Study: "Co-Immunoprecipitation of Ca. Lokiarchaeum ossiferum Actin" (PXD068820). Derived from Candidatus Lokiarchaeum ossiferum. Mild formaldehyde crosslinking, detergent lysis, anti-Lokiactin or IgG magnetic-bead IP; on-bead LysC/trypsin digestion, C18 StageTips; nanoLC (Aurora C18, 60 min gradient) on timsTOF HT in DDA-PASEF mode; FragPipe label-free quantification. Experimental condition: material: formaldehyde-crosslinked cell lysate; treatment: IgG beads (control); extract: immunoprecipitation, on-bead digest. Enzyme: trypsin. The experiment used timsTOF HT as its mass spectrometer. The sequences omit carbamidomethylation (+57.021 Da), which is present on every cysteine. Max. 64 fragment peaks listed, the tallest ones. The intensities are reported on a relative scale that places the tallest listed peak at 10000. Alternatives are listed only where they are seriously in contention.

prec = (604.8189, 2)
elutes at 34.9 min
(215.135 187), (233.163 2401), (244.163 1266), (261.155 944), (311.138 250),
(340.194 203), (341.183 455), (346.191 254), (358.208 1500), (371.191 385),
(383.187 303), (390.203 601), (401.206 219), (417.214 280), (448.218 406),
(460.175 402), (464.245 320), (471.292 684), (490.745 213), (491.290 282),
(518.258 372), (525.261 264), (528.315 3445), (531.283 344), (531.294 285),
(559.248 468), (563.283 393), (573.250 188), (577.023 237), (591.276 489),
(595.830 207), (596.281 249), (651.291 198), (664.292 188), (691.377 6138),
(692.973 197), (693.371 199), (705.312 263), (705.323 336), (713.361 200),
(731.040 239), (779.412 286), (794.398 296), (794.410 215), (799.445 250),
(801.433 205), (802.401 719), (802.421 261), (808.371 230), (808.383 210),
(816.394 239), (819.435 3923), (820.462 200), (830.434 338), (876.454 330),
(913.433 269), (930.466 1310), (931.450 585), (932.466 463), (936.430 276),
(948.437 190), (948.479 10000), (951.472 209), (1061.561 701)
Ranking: {"FIEQYGINPK": "99%"}
Molecular formula: C57H85N13O16
Matched intensity: 76%
Protein: F420-non-reducing hydrogenase vhc iron-sulfur subunit D (NEF87_002029, A0ABY6HQH3)
Species: Candidatus Lokiarchaeum
Peak labels: 233.163 a2; 244.163 y2; 261.155 b2; 341.183 y3-NH3; 346.191 y6++; 358.208 y3; 371.191 internal IEQ; 390.203 b3; 448.218 internal YGIN; 471.292 y4; 518.258 b4; 528.315 y5; 531.283 y9++; 664.292 b5-NH3; 691.377 y6; 802.401 y7-NH3; 819.435 y7; 930.466 y8-H2O; 931.450 y8-NH3; 948.437 b8-NH3; 948.479 y8; 1061.561 y9